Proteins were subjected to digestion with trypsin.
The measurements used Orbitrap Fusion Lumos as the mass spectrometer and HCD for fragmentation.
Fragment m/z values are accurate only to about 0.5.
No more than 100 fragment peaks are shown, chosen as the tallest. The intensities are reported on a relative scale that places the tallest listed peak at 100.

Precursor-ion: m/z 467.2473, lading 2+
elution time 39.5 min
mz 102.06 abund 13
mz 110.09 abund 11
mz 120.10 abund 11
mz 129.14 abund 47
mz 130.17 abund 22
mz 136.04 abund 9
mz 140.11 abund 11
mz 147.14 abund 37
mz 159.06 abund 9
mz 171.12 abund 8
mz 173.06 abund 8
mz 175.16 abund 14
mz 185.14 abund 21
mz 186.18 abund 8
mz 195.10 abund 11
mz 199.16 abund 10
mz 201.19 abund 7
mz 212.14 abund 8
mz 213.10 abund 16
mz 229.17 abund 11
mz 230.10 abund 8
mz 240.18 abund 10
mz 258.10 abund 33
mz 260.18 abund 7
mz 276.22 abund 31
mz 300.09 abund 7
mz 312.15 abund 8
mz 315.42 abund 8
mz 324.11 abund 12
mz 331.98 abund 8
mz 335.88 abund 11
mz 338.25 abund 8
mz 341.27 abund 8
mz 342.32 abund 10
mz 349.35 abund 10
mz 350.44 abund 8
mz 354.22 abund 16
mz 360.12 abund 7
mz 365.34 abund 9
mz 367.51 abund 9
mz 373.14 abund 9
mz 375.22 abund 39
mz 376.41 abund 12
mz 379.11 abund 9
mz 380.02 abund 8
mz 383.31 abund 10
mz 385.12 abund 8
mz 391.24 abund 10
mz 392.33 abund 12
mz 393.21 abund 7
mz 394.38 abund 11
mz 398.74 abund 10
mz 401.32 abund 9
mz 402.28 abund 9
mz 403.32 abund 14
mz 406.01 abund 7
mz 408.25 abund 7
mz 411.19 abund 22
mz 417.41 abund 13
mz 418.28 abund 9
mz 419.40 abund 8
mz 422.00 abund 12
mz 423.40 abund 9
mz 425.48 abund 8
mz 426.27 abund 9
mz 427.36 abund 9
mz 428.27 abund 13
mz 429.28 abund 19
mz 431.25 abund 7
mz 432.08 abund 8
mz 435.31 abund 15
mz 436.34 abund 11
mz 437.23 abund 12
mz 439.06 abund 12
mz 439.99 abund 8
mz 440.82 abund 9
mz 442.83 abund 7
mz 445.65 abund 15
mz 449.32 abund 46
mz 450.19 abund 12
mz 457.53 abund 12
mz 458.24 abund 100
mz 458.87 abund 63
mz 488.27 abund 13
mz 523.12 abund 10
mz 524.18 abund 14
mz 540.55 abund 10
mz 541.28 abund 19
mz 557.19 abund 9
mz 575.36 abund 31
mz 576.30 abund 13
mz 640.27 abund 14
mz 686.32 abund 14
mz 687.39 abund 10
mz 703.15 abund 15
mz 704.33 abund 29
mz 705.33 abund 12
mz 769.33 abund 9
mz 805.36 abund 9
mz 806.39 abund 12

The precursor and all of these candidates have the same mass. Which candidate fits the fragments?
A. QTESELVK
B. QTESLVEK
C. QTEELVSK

B = QTESLVEK. The matched b and y ions number 7 for A, 9 for B and 7 for C.

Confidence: 99%
Assigned peaks: 129.14 -> y1-H2O, 147.14 -> y1, 212.14 -> b2-H2O, 213.10 -> b2-NH3, 230.10 -> b2, 276.22 -> y2, 341.27 -> b3-H2O, 375.22 -> y3, 376.41 -> y3 iso1, 458.24 -> parent-H2O^2+, 488.27 -> y4, 541.28 -> b5-H2O, 575.36 -> y5, 576.30 -> y5 iso1, 704.33 -> y6, 705.33 -> y6 iso1, 805.36 -> y7